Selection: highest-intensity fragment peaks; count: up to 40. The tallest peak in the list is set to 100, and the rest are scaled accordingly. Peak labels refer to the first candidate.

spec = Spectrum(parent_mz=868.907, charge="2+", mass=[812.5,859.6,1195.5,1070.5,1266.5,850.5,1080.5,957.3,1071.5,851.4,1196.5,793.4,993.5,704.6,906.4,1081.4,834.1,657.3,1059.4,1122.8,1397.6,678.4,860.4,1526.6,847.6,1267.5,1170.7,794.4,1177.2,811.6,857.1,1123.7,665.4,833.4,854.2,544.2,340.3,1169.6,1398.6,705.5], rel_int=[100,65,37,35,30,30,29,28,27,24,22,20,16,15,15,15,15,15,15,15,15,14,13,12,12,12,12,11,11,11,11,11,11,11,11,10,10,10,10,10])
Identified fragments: y6 (678.4) | y7 (793.4) | y8 (906.4) | y9 (993.5) | y10 (1080.5) | y11 (1195.5) | y12 (1266.5) | y13 (1397.6) | y14 (1526.6) | y15++ (812.5) | b3 (340.3) | b6 (657.3) | b10 (1059.4) | precursor-H2O++ (859.6) | y7 M+1 (794.4) | y10 M+1 (1081.4) | y11 M+1 (1196.5) | y12 M+1 (1267.5) | y13 M+1 (1398.6)
Peptide: IPEMADSSLDMSELAK (0.99)
Modifications: none
Formula: C72H121N17O28S2
Calculated monoisotopic mass: 1735.8008 Da
Explained intensity: 58%
Cleavages seen: 10 of 15
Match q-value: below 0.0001
Order not shown by the fragments: M11-K16

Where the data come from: The sample originates from Magallana gigas. Experimental condition: material: gill mitochondria; extract: phosphoprotein-enriched mitochondrial proteins. Digestion of the proteins employed trypsin. Fragment tolerance: 0.5 m/z.